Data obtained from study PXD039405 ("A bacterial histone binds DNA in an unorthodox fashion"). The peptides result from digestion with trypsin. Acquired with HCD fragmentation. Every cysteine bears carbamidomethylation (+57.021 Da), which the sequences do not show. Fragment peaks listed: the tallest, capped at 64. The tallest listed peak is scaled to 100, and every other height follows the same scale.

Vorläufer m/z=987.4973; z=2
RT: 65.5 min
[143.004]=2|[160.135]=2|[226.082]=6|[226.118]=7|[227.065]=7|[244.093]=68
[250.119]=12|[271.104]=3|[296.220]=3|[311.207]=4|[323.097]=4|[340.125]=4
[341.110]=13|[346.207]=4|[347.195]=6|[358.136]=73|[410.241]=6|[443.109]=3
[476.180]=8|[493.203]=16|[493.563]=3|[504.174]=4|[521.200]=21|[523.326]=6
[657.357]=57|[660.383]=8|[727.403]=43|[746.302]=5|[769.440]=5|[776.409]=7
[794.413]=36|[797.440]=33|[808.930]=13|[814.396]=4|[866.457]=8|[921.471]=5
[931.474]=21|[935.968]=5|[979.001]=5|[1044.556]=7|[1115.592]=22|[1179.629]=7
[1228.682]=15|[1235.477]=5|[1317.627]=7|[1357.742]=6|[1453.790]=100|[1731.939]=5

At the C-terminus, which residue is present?
It is lysine (K).

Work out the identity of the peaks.
347.195 y3 +AEK, 657.357 y6 +PNV, 794.413 y7 +H, 931.474 y8 +H, 1044.556 y9 +I, 1115.592 y10 +A, 1228.682 y11 +I, 1453.790 y14 +PGA, 727.403 y14^2, 808.930 y15^2 +Y, 244.093 b2 +DQ, 358.136 b3 +N, 521.200 b4 +Y, 746.302 b7 +PGA, 1317.627 b12, 814.396 b15^2 +PNV, 776.409 y7-18, 921.471 y17-17^2, 226.082 b2-18, 227.065 b2-17, 340.125 b3-18, 341.110 b3-17, 504.174 b4-17, 493.203 a4, 226.118 int PGA, 410.241 int PGAIA, 523.326 int PGAIAI

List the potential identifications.
DQNYPGAIAIHHPNVAEK
Posterior probability: 99%

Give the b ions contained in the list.
b2, b3, b4, b7, b12 and b15.

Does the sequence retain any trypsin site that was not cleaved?
No site was missed.

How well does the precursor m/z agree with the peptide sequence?
By calculation the m/z is 987.4950, which means an error of +2.3 ppm.